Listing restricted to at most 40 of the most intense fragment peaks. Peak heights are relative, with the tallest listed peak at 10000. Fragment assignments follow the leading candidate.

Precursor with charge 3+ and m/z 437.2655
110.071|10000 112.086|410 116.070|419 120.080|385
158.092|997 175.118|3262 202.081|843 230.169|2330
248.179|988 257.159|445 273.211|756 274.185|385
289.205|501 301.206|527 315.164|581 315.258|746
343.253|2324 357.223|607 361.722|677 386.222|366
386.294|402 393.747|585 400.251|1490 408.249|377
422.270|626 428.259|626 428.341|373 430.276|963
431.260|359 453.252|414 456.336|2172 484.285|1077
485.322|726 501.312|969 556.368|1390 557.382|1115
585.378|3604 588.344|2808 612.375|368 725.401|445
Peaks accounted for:
175.12,y_1 +R
274.19,y_2 +V
501.31,y_4 +NL
588.34,y_5 +S
725.40,y_6 +H
343.25,b_1 +[+229.1629]-L
456.34,b_2 +L
585.38,b_3 +E
361.72,b_4^2 +H
158.09,y_1-NH3
257.16,y_2-NH3
453.25,b_6-H2O^2
315.26,a_1
428.34,a_2
557.38,a_3
431.26,precursor-H2O^3
202.08,internal SN
315.16,internal SNL
110.07,Imm-H
112.09,Imm-R-NH3
230.17,intact tag
ID: [+229.1629]-LLEHSNLVR, 90%
Calculated monoisotopic mass: 1308.7717 Da
Precursor mass error: +2.3 ppm
Share of listed intensity explained: 73%
Bonds covered: 7 of 8
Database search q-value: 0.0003
Source protein: Mitochondrial outer membrane import complex protein METAXIN (MTX1, O64471)
Residues: 220-228
Observed mass: 1308.775 Da

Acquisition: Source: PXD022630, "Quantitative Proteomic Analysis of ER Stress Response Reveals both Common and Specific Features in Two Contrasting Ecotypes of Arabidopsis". The specimen is from Arabidopsis thaliana. Proteins were cut into peptides with trypsin. The instrument in this experiment was Q Exactive; ions were fragmented by HCD.